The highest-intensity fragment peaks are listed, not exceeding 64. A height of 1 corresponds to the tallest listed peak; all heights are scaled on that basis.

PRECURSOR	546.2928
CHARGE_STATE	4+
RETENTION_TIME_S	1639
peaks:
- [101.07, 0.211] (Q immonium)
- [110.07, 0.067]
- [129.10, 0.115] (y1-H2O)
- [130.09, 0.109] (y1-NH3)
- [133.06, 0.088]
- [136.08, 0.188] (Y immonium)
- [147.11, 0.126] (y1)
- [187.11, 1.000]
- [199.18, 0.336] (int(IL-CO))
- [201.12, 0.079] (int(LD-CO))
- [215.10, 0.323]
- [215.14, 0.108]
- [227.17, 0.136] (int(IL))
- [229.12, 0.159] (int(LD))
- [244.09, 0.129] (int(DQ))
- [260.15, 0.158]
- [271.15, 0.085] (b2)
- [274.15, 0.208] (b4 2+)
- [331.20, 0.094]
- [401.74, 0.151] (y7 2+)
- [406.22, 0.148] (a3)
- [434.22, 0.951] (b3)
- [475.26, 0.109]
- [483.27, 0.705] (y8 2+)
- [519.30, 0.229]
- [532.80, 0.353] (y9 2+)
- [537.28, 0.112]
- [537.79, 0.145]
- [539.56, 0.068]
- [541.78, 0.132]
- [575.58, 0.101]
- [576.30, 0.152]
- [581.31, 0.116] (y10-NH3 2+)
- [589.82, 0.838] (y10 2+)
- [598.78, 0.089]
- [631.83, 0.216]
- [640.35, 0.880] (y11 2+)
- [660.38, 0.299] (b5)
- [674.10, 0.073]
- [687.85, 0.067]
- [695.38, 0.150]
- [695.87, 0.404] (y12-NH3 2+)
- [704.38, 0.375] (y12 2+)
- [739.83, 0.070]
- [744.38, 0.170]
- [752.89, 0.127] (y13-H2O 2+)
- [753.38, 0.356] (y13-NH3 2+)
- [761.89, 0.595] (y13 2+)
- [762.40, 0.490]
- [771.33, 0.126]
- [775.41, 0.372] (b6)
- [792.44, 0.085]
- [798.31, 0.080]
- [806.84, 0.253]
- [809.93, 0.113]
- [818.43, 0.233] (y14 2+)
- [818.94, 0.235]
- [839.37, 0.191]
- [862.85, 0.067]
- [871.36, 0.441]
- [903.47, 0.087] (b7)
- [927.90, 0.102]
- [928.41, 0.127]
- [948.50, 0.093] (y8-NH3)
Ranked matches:
* RNYILDQTNVYGSAQRRK | 99%
Modifications: none | Molecular formula: C93H152N32O29 | Precursor mass error: +0.8 ppm | Share of listed intensity explained: 60% | Species: Homo sapiens | Residues the ladder does not order: R1-N2, G12-R17

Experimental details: The sample comes from Homo sapiens. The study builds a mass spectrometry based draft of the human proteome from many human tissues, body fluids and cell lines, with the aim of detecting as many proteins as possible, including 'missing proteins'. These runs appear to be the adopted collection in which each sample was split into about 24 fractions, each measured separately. Enzymatic digestion was performed using trypsin. Fragmentation: HCD.